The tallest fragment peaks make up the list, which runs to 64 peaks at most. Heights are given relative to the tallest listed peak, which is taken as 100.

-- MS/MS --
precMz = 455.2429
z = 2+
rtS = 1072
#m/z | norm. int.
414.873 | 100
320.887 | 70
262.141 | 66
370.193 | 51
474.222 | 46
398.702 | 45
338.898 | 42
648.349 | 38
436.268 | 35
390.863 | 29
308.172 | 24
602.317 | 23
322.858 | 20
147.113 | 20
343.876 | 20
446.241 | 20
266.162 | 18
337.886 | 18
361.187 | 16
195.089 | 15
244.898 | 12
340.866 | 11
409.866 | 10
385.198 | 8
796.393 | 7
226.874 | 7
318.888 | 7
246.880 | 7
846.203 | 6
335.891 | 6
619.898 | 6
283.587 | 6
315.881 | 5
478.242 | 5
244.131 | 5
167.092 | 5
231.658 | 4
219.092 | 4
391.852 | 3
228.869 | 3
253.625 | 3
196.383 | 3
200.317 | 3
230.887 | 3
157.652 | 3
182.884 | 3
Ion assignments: 147.113 = y1+, 262.141 = y2+, 474.222 = y4+, 602.317 = y5+, 370.193 = y6++, 796.393 = y7+, 398.702 = y7++, 308.172 = b3+, 436.268 = b4+, 648.349 = b6+, 244.131 = y2-H2O+, 361.187 = y6-H2O++, 446.241 = precursor-H2O++, 167.092 = int GH-CO, 195.089 = int GH, 266.162 = int HK, 478.242 = int HKPD
Sequences that fit: {"LGHKPDDK": 0.99}
Precursor error: -0.4 ppm | Cleavages seen: 6 of 7 | Neutral mass: 908.471 Da

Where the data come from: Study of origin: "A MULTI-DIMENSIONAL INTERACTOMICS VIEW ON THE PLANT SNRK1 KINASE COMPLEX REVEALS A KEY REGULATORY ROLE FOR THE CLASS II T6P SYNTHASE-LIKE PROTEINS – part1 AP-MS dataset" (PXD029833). The specimen is from Arabidopsis thaliana. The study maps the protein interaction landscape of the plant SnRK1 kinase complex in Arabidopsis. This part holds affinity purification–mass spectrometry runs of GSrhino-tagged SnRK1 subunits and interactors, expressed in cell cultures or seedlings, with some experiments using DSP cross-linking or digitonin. Enzyme: trypsin.